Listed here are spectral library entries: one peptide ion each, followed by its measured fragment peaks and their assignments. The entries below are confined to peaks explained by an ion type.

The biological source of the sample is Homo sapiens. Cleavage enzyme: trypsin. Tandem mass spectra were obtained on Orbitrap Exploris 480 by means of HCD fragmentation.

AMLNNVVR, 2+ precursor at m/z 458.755
(714.423 1000) (y6), (601.340 697) (y5), (175.089 503) (a2),
(203.084 289) (b2), (487.298 173) (y4), (217.136 138) (int ML-CO),
(175.118 130) (y1), (697.393 78) (y6-NH3), (274.186 74) (y2),
(584.314 72) (y5-NH3), (373.255 59) (y3), (245.132 48) (int ML),
(845.465 48) (y7), (228.134 39) (int LN), (357.716 37) (y6++),
(423.235 26) (y7++), (200.138 25) (int LN-CO), (342.175 24) (int LNN)
Chance of being right: 99%

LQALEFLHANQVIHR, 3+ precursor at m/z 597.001
(774.427 1000) (y13++), (487.764 401) (y8++), (738.904 360) (y12++),
(837.472 341) (y7), (829.945 329) (y14-NH3++), (682.372 308) (y11++),
(838.451 282) (y14++), (765.914 275) (y13-NH3++), (225.122 262) (b2-NH3),
(974.521 260) (y8), (242.150 236) (b2), (617.850 213) (y10++),
(313.188 210) (b3)
Chance of being right: 99%

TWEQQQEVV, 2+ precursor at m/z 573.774
(288.133 1000) (b2), (118.086 989) (y1), (930.397 707) (b7),
(673.289 640) (b5), (217.157 627) (y2), (801.340 594) (b6),
(260.139 500) (a2), (545.236 485) (b4), (912.386 412) (b7-H2O),
(784.337 376) (b6-NH3), (386.167 357) (int EQQ), (417.176 345) (b3),
(368.157 323) (int EQQ-H2O), (159.092 304) (imm W)
Chance of being right: 99%